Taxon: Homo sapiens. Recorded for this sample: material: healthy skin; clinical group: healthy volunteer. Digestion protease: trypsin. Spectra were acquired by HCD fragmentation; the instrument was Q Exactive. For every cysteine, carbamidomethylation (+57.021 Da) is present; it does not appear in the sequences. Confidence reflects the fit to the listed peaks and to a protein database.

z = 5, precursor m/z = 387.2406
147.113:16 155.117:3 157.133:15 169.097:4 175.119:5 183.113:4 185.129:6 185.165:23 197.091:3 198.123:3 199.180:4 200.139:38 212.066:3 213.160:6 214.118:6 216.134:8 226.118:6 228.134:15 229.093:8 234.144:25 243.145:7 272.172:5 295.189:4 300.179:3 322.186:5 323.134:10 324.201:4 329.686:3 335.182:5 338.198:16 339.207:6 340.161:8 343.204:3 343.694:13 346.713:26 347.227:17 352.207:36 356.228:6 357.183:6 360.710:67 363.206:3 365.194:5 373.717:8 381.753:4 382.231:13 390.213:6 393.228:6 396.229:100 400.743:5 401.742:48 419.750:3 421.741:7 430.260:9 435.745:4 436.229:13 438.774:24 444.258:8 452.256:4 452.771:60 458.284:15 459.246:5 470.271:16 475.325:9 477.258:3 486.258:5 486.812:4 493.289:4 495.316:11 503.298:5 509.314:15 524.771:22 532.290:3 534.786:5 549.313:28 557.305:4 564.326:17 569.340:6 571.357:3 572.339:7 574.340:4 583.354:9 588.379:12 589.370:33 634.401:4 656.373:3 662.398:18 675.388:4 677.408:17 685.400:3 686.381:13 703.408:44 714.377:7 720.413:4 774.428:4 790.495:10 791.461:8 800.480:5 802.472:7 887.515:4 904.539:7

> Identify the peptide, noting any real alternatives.
NLKNLHALILVNNKISK
Estimated probability: 99%
Could also be: nothing close

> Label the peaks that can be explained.
m/z 147.113: y_1
m/z 157.133: AL-CO internal
m/z 185.129: AL internal
m/z 185.165: LV-CO internal
m/z 200.139: a_2
m/z 213.160: LV internal
m/z 214.118: VN internal
m/z 216.134: y_2-H2O
m/z 228.134: b_2
m/z 229.093: NN internal
m/z 234.144: y_2
m/z 243.145: KN internal
m/z 295.189: y_5++
m/z 322.186: LHA internal
m/z 343.204: y_6-H2O++
m/z 343.694: y_6-NH3++
m/z 347.227: y_3
m/z 352.207: y_6++
m/z 356.228: b_3
m/z 360.710: b_6++
m/z 365.194: NLH internal
m/z 393.228: y_7-NH3++
m/z 396.229: b_7++
m/z 401.742: y_7++
m/z 436.229: NLHA internal
m/z 444.258: b_8-NH3++
m/z 452.256: b_4-H2O
m/z 452.771: b_8++
m/z 458.284: y_8++
m/z 470.271: b_4
m/z 475.325: y_4
m/z 493.289: KNLH internal
m/z 509.314: b_9++
m/z 571.357: y_5-H2O
m/z 572.339: y_5-NH3
m/z 583.354: b_5
m/z 589.370: y_5
m/z 685.400: y_6-H2O
m/z 686.381: y_6-NH3
m/z 703.408: y_6
m/z 720.413: b_6
m/z 774.428: b_7-NH3
m/z 802.472: y_7
m/z 887.515: b_8-NH3
m/z 904.539: b_8

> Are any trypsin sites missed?
2 altogether: after K3 and K14.